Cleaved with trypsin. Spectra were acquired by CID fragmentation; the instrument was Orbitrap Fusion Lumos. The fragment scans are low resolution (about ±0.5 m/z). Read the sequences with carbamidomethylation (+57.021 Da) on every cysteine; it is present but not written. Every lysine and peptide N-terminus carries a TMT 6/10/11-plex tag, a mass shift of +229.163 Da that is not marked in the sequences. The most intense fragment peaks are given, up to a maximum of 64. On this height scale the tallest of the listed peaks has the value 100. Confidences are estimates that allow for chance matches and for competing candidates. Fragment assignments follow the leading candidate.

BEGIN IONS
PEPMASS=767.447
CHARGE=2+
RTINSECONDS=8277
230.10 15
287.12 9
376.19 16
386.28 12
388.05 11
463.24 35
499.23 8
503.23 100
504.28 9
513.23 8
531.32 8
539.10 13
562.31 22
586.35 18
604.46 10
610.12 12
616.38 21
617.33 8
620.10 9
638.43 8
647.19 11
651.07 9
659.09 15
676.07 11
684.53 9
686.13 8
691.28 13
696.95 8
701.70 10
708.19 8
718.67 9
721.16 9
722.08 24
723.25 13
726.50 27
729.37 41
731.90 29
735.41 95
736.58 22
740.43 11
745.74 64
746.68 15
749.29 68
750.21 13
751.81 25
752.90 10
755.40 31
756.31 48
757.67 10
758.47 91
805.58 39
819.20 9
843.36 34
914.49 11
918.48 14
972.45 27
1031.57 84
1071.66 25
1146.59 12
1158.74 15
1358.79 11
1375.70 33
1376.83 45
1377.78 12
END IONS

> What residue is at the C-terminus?
Lysine (K)

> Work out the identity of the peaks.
{"b1": 287.12, "y1": 376.19, "b2": 388.05, "y2": 463.24, "b3": 503.23, "b3 isotope": 504.28, "y3": 562.31, "b4": 616.38, "b4 isotope": 617.33, "y4": 691.28, "b5": 729.37, "parent-H2O^2+": 758.47, "y5": 805.58, "b6": 843.36, "y6": 918.48, "b7": 972.45, "y7": 1031.57, "b8": 1071.66, "y8": 1146.59}

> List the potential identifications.
1. GTDLINEVSK [0.99]

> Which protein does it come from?
Sterol-4-alpha-carboxylate 3-dehydrogenase, decarboxylating (Nsdhl, Q5PPL3), residues 16 to 25.